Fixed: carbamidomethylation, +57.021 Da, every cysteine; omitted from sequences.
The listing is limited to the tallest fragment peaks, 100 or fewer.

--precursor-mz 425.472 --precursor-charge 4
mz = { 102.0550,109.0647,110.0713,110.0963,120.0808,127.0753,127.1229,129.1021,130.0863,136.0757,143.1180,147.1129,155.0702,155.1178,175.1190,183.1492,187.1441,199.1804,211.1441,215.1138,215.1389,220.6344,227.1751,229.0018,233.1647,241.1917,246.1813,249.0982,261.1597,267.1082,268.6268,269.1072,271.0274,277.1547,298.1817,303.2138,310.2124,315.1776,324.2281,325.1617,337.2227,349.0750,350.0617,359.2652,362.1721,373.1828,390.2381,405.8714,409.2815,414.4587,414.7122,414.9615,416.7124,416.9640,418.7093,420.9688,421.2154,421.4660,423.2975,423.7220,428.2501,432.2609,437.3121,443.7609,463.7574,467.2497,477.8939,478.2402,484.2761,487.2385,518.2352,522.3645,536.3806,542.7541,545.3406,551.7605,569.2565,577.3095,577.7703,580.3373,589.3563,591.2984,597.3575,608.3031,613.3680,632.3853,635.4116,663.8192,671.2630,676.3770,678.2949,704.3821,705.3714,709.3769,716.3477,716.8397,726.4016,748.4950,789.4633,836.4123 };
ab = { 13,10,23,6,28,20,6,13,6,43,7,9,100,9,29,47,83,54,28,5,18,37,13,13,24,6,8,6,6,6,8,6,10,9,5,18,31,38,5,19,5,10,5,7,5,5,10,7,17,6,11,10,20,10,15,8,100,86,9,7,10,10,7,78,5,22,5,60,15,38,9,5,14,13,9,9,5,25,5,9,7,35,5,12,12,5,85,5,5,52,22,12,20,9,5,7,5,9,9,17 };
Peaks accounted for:
175.1190 → y1 +R
303.2138 → y2 +K
432.2609 → y3 +E
545.3406 → y4 +L
705.3714 → y5 +C
836.4123 → y6 +M
418.7093 → y6++
487.2385 → y7++ +H
325.1617 → y7+++
551.7605 → y8++ +E
608.3031 → y9++ +L
405.8714 → y9+++
477.8939 → y11+++ +SE
155.1178 → b1 +[Delta:H(2)C(2)]-K
484.2761 → b4 +LSE
597.3575 → b5 +L
726.4016 → b6 +E
577.7703 → b9++ +HMC
542.7541 → y8-H2O++
663.8192 → y10-H2O++
337.2227 → b3-H2O
467.2497 → b4-NH3
580.3373 → b5-NH3
709.3769 → b6-NH3
423.7220 → b7-NH3++
569.2565 → b9-NH3++
127.1229 → a1
420.9688 → p-H2O++++
421.2154 → p-NH3++++
102.0550 → immonium E
110.0713 → immonium H
421.4660 → p-NH3++++ 13C
Sequence: [Delta:H(2)C(2)]-KLSELEHMCLEKR
Confidence: favoured
Observed mass: 1697.859 Da

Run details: The sample material stems from Caenorhabditis elegans. Experimental condition: treatment: BS3 cross-linking; dose: 0.5 mM BS3; extract: in-gel trypsin digest of cross-linked bands. Protease: trypsin. The data come from Orbitrap Ascend.